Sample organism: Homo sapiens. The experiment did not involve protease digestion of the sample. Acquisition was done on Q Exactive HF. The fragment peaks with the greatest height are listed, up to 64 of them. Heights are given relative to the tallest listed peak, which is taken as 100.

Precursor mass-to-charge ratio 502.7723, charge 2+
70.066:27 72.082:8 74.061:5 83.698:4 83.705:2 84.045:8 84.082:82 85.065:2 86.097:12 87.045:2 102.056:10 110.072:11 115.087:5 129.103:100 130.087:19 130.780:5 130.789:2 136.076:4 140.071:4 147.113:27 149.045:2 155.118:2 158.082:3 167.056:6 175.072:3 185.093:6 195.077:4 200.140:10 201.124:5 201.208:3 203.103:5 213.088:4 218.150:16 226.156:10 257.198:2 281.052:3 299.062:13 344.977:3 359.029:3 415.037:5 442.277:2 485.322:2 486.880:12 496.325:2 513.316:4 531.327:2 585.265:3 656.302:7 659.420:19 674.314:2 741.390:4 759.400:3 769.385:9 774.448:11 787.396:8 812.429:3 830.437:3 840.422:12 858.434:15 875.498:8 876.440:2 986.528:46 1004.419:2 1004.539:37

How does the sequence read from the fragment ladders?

From precursor m/z 502.7723 and charge 2+, the neutral mass comes to 1003.530 Da.

y ladder from the C-terminus, baseline water + proton = 19.018:
y1 147.113: +128.095 = K
y2 218.150: +71.037 = A
y(n) 659.420: +441.270 = an unread stretch
y(n) 774.448: +115.028 = D
y(n) 875.498: +101.050 = T
Final y -> MH+: 129.04 = E

Starting from a proton (1.007), the b series reads from the N-terminus:
b(n) 674.314: +673.307 = an unread stretch
b(n) 787.396: +113.082 = L/I
b(n) 858.434: +71.038 = A
(MH+ - H2O) less the final b ion: 128.09 = K

From b 674.314, y 659.420 and the neutral mass: 328.19 = an unread stretch

Combined: ETD<gap 328.19>LAK. These steps give only the mass of each gap. Any L could be I.

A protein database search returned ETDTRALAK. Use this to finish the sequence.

328.19 = TRA (calculated 328.186)
The whole peptide comes to 1003.530 Da, against 1003.530 measured.

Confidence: 99%
Identified fragments: 147.113 y1; 218.150 y2; 659.420 y6; 774.448 y7; 875.498 y8; 674.314 b6; 787.396 b7; 858.434 b8; 129.103 y1-18; 130.087 y1-17; 200.140 y2-18; 201.124 y2-17; 213.088 b2-18; 585.265 b5-18; 656.302 b6-18; 769.385 b7-18; 840.422 b8-18; 102.056 a1; 203.103 a2; 759.400 a7; 830.437 a8; 1004.539 parent; 442.277 internal TRAL; 74.061 T immonium; 84.045 E-18 immonium; 84.082 K-17 immonium; 86.097 L/I immonium